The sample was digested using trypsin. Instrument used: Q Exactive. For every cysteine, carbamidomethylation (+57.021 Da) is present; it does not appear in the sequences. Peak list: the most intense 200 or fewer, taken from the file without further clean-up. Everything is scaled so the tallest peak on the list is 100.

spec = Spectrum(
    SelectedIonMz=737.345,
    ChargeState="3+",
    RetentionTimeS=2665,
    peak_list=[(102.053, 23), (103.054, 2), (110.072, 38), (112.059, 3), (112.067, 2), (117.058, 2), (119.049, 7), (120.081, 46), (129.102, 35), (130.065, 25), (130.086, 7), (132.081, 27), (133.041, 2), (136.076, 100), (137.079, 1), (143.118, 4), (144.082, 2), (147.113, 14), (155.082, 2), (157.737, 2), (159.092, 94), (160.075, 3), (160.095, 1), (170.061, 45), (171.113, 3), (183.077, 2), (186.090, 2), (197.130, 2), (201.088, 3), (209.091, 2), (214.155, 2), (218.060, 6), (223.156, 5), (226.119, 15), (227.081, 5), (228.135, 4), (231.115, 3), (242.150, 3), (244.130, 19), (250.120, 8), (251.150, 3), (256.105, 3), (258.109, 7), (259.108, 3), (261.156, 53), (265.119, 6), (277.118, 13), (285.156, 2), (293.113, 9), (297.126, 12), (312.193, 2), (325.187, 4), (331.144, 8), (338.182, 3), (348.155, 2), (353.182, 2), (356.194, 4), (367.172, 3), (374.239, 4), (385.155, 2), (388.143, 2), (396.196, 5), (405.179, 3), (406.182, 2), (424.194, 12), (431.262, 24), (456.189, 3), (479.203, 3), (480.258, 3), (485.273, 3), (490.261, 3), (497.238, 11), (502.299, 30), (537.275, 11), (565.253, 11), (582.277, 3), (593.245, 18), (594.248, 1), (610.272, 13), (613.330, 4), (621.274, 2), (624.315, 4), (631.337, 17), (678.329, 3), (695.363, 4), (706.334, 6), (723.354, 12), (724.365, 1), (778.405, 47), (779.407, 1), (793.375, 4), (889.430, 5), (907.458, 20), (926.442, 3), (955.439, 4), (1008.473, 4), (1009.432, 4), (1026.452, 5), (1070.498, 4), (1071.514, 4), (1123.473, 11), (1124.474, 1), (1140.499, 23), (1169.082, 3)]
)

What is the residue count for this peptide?
20 residues.

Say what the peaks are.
{"147.113": "y1 +K", "261.156": "y2 +N", "374.239": "y3 +I", "431.262": "y4 +G", "502.299": "y5 +A", "631.337": "y6 +E", "778.405": "y7 +F", "907.458": "y8 +E", "1070.498": "y9 +Y", "955.439": "y17++", "610.272": "b6", "723.354": "b7 +I", "1026.452": "b10 +SSE", "1140.499": "b11 +N", "129.102": "y1-H2O", "130.086": "y1-NH3", "244.130": "y2-NH3", "485.273": "y5-NH3", "613.330": "y6-H2O", "889.430": "y8-H2O", "353.182": "b7-H2O++", "1008.473": "b10-H2O", "1123.473": "b11-NH3", "582.277": "a6", "695.363": "a7", "143.118": "GI-CO internal", "171.113": "GI internal", "183.077": "EA-H2O internal", "201.088": "EA internal", "223.156": "HI-CO internal", "228.135": "IN internal", "242.150": "AGI internal", "251.150": "HI internal", "258.109": "EAG internal", "259.108": "EF-H2O internal", "265.119": "YE-CO internal", "277.118": "EF internal", "285.156": "GIN internal", "293.113": "YE internal", "338.182": "HIS internal", "348.155": "FEA internal", "356.194": "AGIN internal", "367.172": "GTAH internal", "102.053": "immonium E", "110.072": "immonium H", "120.081": "immonium F", "136.076": "immonium Y", "159.092": "immonium W", "137.079": "immonium Y isotope", "160.095": "immonium W isotope", "779.407": "y7 isotope", "1124.474": "b11-NH3 isotope"}

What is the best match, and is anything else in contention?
{"WGGTAHISSENYEFEAGINK": 0.99}

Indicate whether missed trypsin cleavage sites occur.
There are none.

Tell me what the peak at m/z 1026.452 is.
The peak at m/z 1026.452 is the ion b10, which here means the first 10 residues (WGGTAHISSE), charge 1+.

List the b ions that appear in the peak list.
b6, b7, b10 and b11.